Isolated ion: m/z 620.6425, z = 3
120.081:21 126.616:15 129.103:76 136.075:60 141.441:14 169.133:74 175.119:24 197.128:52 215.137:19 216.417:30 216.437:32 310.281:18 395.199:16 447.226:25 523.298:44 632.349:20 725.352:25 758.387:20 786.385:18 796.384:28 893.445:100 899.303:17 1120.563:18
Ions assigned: 175.119 y1, 395.199 y3, 523.298 y4, 725.352 y6, 796.384 y7, 893.445 y8, 447.226 y8(2+), 1120.563 y11, 169.133 internal PV-CO, 197.128 internal PV, 136.075 imm(Y)
Rank 1: GDIPVEEGGLPASDKYGR, high
Modified residues: none; Chemical formula: C80H126N22O29; Calculated monoisotopic mass: 1858.9061 Da; Neutral mass: 1858.906 Da; Specificity: one end was not made by the enzyme; Order taken from the database: G1-E7, G8-L10, S13-D14, Y16-G17

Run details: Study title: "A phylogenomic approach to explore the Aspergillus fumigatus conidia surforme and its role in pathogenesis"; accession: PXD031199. Sample details: material: conidial surface peptides (trypsin shaving); medium: potato dextrose agar. Proteins were digested with trypsin. The instrument was Q Exactive HF.